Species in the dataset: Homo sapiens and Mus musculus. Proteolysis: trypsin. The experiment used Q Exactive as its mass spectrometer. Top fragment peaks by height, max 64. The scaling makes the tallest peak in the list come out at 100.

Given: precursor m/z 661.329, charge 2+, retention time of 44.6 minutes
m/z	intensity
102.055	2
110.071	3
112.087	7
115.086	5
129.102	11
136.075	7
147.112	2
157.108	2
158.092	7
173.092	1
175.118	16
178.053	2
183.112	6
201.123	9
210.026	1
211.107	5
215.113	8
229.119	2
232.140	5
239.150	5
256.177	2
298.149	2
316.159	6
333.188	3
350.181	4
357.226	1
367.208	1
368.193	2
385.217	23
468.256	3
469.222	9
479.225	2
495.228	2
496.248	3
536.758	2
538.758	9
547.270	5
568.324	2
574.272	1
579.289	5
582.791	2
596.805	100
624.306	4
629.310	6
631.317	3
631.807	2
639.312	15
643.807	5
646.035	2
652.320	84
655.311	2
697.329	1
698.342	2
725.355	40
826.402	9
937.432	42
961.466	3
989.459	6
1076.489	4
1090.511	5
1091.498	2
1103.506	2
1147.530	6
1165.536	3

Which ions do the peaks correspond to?
102.055 (a1); 112.087 (immonium R-NH3); 136.075 (immonium Y); 157.108 (y1-H2O); 158.092 (y1-NH3); 175.118 (y1); 201.123 (a2); 211.107 (b2-H2O); 215.113 (y2-NH3); 229.119 (b2); 232.140 (y2); 256.177 (int. VR); 316.159 (y3-NH3); 333.188 (y3); 357.226 (a3); 367.208 (b3-H2O); 368.193 (b3-NH3); 385.217 (b3); 468.256 (int. VRPD); 469.222 (y8(2+)); 479.225 (y4-NH3); 496.248 (y4); 536.758 (b9-H2O(2+)); 538.758 (y9-NH3(2+)); 547.270 (y9(2+)); 574.272 (b10(2+)); 579.289 (b5-H2O); 596.805 (y10(2+)); 624.306 (y5); 652.320 (p-H2O(2+)); 698.342 (b6); 725.355 (y6); 826.402 (b7); 937.432 (y8); 961.466 (a8); 989.459 (b8); 1090.511 (b9); 1147.530 (b10)

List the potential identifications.
EVRPDTQYTGR (near certain, 99%)

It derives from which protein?
18S rRNA (guanine-N(7))-methyltransferase (BUD23, O43709, Homo sapiens), residues 265 to 275 (other genes whose proteins hold it: 1).